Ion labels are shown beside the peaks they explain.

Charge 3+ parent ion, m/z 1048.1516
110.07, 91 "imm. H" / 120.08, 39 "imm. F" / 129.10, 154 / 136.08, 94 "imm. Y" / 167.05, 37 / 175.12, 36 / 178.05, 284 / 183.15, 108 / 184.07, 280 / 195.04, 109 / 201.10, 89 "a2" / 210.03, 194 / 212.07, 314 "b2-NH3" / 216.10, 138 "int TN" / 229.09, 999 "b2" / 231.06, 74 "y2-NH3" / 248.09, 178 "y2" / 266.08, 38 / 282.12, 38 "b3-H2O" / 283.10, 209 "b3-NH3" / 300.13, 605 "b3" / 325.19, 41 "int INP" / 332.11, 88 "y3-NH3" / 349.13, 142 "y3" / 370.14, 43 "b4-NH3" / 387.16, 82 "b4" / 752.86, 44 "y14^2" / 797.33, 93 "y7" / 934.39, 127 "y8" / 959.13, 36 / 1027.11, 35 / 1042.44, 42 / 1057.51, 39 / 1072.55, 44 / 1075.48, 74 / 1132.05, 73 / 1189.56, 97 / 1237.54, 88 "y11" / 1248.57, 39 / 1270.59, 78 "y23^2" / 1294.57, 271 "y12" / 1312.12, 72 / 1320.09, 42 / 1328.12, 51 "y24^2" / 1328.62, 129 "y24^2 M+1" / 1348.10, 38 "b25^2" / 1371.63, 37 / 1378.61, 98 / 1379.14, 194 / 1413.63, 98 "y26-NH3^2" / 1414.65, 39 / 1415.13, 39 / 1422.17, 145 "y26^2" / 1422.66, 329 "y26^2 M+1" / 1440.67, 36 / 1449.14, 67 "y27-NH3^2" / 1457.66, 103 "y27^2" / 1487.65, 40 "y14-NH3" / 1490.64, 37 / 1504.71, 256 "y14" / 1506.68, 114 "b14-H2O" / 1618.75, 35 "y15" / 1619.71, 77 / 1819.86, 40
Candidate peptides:
1) NNASTDYDLSDKSINPLGGFVHYGEVTND (near certain, 99%)
Theoretical neutral mass: 3141.4163 Da; Precursor mass error: +5.3 ppm; Bond coverage: 14 of 28; Protein: Large ribosomal subunit protein uL3 (RPL3, P39023); Location: 301-329; Protein's organism: Homo sapiens; Neutral mass: 3141.433 Da

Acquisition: Organism(s): Homo sapiens. Conditions of this sample: strain: HUVEC; material: endothelial cell lysate immunoprecipitate; treatment: VEGF; time: 60 min; method: nanoLC-MS/MS Q Exactive, label-free DDA. The fragments were produced by HCD.